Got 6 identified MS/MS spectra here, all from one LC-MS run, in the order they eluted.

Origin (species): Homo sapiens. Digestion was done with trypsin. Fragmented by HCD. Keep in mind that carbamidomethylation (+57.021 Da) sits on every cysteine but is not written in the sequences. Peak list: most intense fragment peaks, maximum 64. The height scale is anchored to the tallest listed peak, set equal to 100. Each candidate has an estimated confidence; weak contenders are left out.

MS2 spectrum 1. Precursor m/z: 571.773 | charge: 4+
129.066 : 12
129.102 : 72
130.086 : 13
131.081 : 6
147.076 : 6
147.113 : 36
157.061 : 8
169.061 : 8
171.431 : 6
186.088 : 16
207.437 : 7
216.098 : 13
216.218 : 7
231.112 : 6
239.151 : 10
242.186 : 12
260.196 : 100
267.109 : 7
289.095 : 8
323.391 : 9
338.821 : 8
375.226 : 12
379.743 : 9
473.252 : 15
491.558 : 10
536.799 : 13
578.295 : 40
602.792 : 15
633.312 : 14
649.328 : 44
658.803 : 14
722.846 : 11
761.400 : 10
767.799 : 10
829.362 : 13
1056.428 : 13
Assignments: 147.113 = y1; 260.196 = y2; 375.226 = y3; 633.312 = y5; 761.400 = y6; 602.792 = y10²⁺; 578.295 = b5; 649.328 = b6; 129.102 = y1-H2O; 130.086 = y1-NH3; 242.186 = y2-H2O; 239.151 = b2-H2O; 473.252 = b4-H2O; 186.088 = int. QG; 216.098 = int. SQ
Top hit: KQFSSASSQQGQEEKEEDLK selected as M+1
Conf.: 90%
Precursor neutral mass: 2283.063 Da (M+1 peak); Order taken from the database: K1-S5, S7-Q10, G11-E14

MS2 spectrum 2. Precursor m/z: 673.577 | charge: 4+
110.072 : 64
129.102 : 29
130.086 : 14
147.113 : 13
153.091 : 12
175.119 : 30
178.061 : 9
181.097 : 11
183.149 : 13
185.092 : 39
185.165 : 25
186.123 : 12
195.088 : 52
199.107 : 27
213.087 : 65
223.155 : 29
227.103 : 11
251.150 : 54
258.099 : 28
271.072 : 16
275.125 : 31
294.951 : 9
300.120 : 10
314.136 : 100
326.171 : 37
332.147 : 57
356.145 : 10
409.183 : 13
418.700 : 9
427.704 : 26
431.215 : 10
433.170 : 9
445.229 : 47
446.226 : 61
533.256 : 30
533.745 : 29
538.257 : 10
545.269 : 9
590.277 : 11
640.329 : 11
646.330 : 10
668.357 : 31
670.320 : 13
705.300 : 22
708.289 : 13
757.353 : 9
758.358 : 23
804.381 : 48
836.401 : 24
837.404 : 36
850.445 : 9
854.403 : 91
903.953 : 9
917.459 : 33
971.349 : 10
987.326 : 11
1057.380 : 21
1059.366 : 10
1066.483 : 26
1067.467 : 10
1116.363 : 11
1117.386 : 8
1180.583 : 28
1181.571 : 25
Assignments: 147.113 = y1; 446.226 = y4; 533.256 = y5; 670.320 = y6; 757.353 = y7; 854.403 = y8; 427.704 = y8²⁺; 1066.483 = y10; 533.745 = y10²⁺; 195.088 = b2; 332.147 = b3; 445.229 = b4; 758.358 = b7; 129.102 = y1-H2O; 130.086 = y1-NH3; 836.401 = y8-H2O; 418.700 = y8-H2O²⁺; 314.136 = b3-H2O; 185.092 = int. PS; 186.123 = int. GK; 199.107 = int. EP-CO; 213.087 = int. DP; 223.155 = int. HL-CO; 227.103 = int. EP; 251.150 = int. HL; 275.125 = int. HH; 300.120 = int. DPS; 326.171 = int. PLD; 409.183 = int. PSHS; 110.072 = H immonium; 837.404 = y8-H2O+i
Top hit: GHHLPSENLGKEPLDPDPSHSPSDK selected as M+1
Conf.: 90%
Precursor neutral mass: 2690.279 Da (M+1 peak); Order taken from the database: G1-H2, P5-E7, N8-D15, P16-D17, P22-D24

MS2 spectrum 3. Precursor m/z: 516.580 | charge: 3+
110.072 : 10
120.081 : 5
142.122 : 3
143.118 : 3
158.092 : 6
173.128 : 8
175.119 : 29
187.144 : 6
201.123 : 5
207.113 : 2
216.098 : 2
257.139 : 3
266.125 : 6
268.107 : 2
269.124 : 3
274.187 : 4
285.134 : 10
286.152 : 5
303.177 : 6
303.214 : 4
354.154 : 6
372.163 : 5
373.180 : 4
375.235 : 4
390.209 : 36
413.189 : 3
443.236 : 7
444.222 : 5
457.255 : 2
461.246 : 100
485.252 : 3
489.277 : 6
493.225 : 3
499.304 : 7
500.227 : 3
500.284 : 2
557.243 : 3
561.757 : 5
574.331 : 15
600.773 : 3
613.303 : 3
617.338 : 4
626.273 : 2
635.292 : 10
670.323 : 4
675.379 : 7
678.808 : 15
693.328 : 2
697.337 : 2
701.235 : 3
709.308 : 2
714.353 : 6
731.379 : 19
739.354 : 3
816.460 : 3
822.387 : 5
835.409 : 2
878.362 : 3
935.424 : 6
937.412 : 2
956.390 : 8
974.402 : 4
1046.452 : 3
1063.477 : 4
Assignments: 175.119 = y1; 303.177 = y2; 390.209 = y3; 461.246 = y4; 574.331 = y5; 675.379 = y6; 835.409 = y7; 158.092 = y1-NH3; 286.152 = y2-NH3; 443.236 = y4-H2O; 444.222 = y4-NH3; 678.808 = b12-NH3²⁺; 216.098 = int. SQ; 257.139 = int. FH-CO; 266.125 = int. HQ; 285.134 = int. FH; 354.154 = int. SFH-H2O; 372.163 = int. SFH; 500.227 = int. SFHQ; 110.072 = H immonium; 120.081 = F immonium
Top hit: [Carbamyl]-LSFHQGCTIASQR
Conf.: 90%
Precursor neutral mass: 1546.718 Da; Order taken from the database: L1-G6

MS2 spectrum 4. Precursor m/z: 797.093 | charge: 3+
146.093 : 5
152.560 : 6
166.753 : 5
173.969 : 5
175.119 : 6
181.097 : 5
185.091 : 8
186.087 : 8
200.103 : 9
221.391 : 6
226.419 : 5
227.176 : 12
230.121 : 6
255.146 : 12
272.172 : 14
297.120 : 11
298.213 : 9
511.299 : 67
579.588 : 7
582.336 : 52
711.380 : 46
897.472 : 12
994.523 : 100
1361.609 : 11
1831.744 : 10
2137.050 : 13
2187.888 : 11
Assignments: 175.119 = y1; 272.172 = y2; 511.299 = y5; 582.336 = y6; 711.380 = y7; 897.472 = y9; 227.176 = b2; 298.213 = b3; 255.146 = y2-NH3; 185.091 = int. PS; 186.087 = int. QG; 200.103 = int. AQ
Top hit: ILAAQGQLSAQGGAQPSVEAPAAPR selected as M+1
Conf.: 90%
Precursor neutral mass: 2388.257 Da (M+1 peak); Order taken from the database: A4-P16, S17-V18, P21-A23

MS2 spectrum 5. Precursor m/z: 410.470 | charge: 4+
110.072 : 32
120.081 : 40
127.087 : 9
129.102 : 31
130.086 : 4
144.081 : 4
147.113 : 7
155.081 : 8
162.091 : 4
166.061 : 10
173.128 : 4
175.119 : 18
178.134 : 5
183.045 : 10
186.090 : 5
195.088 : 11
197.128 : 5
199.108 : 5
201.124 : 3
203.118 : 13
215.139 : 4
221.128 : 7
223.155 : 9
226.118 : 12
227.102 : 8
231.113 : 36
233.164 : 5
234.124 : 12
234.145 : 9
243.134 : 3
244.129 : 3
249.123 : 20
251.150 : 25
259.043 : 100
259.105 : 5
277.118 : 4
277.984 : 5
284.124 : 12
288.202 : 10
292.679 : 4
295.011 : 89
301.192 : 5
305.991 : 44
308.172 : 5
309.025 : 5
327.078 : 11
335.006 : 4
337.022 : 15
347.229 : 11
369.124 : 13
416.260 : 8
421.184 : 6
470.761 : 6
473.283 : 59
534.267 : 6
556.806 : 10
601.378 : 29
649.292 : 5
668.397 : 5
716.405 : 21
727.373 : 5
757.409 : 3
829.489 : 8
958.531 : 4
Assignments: 175.119 = y1; 288.202 = y2; 416.260 = y3; 473.283 = y4; 601.378 = y5; 301.192 = y5²⁺; 716.405 = y6; 829.489 = y7; 958.531 = y8; 556.806 = y10²⁺; 277.118 = b2; 292.679 = y5-NH3²⁺; 470.761 = y8-H2O²⁺; 259.105 = b2-H2O; 249.123 = a2; 284.124 = int. GPE; 308.172 = int. LHG; 421.184 = int. HGPE; 110.072 = H immonium; 120.081 = F immonium
Top hit: [Acetyl]-SFLHGPELDKGQLR
Conf.: 99%
Precursor neutral mass: 1637.851 Da; Order taken from the database: S1-F2, L3-H4, G5-P6

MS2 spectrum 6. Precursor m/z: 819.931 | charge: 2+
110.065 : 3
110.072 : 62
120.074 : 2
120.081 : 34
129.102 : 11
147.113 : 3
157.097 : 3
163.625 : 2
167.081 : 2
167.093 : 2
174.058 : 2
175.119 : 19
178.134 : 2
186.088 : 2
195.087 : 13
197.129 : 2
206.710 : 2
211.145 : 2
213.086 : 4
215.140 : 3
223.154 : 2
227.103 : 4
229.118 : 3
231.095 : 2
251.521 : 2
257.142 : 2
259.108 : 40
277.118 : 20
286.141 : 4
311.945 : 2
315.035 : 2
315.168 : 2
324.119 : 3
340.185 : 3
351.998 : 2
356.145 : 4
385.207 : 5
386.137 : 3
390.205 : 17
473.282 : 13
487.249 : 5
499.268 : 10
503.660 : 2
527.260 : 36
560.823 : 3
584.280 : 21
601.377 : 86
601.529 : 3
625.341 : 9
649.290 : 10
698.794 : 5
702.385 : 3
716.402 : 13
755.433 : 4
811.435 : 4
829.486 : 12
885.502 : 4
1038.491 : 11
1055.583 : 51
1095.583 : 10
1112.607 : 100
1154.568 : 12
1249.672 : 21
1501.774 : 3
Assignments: 175.119 = y1; 473.282 = y4; 601.377 = y5; 716.402 = y6; 829.486 = y7; 1055.583 = y9; 1112.607 = y10; 1249.672 = y11; 625.341 = y11²⁺; 277.118 = b2; 390.205 = b3; 527.260 = b4; 584.280 = b5; 1038.491 = b9; 1095.583 = y10-NH3; 259.108 = b2-H2O; 499.268 = a4; 167.093 = int. HG-CO; 186.088 = int. GQ; 195.087 = int. HG; 227.103 = int. PE; 229.118 = int. LD; 340.185 = int. PEL; 110.072 = H immonium; 120.081 = F immonium
Top hit: [Acetyl]-SFLHGPELDKGQLR
Conf.: 99%
Precursor neutral mass: 1637.847 Da; Order taken from the database: S1-F2, P6-E7, G11-L13